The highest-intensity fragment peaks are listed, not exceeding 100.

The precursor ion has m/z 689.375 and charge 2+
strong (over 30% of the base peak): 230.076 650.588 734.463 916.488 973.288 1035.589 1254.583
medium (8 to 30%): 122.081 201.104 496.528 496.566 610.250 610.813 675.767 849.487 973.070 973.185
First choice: DNLSVDPLHVLR, 90%
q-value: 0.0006 | Organism: Spironucleus salmonicida | Measured neutral mass: 1376.735 Da | Stretches of unproven order: D1-N2, S4-V5, P7-R12
Fragment annotation:
- b2, 230.076
- y6, 734.463
- y7, 849.487
- y9, 1035.589

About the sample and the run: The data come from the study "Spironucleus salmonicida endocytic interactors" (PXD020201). The biological source of the sample is Spironucleus salmonicida. Conditions of this sample: extract: native anti-HA co-immunoprecipitation eluate. Digestion of the proteins employed trypsin. MS instrument: Orbitrap Fusion Lumos.